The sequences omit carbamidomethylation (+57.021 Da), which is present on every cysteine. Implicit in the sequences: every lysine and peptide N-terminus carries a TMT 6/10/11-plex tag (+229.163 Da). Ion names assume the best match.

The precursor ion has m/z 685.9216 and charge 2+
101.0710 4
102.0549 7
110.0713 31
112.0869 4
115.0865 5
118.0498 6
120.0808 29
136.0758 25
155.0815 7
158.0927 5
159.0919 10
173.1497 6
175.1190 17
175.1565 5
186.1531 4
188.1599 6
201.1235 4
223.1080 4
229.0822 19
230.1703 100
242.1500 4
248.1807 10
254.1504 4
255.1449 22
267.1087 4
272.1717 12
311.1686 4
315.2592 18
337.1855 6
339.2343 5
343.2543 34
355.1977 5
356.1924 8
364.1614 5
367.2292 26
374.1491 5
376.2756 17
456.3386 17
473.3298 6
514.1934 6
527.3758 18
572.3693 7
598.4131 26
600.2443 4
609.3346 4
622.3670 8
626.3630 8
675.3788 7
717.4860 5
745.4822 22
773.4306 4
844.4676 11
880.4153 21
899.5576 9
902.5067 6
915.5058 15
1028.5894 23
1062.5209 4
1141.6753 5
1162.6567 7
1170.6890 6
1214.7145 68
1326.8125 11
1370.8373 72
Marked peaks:
imm R-NH3	112.09
imm F	120.08
y1-NH3	158.09
y1	175.12
whole tag	230.17
internal PGV	254.15
y2-NH3	255.14
y2	272.17
a1	315.26
b1	343.25
internal PGVT	355.20
y3-NH3	356.19
b2	456.34
b3	527.38
b4	598.41
y6-NH3	609.33
y6	626.36
a5	717.49
b5	745.48
y7	773.43
y8	844.47
b7	899.56
y9	915.51
y10	1028.59
p	1370.84
Sequence: LLAAFPGVTPR (99%)
Modifications: only the fixed ones
Molecular formula: C62[13C]4H108N15[15N]O15
Precursor error: +0.1 ppm
Matched intensity: 55%
Bonds covered: 8 of 10
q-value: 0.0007
Protein's organism: Homo sapiens

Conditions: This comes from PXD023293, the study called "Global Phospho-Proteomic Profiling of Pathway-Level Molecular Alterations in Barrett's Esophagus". Species of origin: Homo sapiens. Sample conditions: material: esophageal biopsy; multiplexed: Barrett's esophagus, paired adjacent normal and non-Barrett's control biopsies. Peptides were generated by digestion with trypsin. What were the spectra measured on? Q Exactive HF-X. Fragment peaks have been charge-reduced to 1+ wherever their charge could be determined.